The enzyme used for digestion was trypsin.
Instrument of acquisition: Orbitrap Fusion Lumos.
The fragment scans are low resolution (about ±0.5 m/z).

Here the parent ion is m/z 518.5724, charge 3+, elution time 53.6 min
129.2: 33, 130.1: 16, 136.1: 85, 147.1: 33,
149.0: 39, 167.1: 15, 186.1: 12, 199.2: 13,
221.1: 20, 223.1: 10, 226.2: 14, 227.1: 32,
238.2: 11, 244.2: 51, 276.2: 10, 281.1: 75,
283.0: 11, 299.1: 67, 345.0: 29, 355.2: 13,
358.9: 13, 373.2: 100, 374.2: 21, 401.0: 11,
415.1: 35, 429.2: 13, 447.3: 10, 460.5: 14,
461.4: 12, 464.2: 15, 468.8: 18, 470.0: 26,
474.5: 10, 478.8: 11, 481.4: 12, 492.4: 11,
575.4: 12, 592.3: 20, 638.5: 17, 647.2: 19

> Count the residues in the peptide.
Its length is 13 residues.

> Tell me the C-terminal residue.
K (lysine).

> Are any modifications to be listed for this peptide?
Yes (phosphorylation on S8).

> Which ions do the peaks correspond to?
147.1 y1
276.2 y2
373.2 y3
221.1 b2
464.2 b4
592.3 b5
129.2 y1-H2O
355.2 y3-H2O
136.1 immonium Y
374.2 y3 isotope

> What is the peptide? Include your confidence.
YGKDQPES[+79.9663]PVPEK
Match confidence: 98%

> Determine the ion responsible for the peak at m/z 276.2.
The ion at m/z 276.2 is y2, corresponding to the last 2 residues (EK), charge 1+.

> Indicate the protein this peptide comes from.
RNA exonuclease NGL2 (NGL2, Q03264), residues 370 to 382.

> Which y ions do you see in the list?
y1, y2 and y3.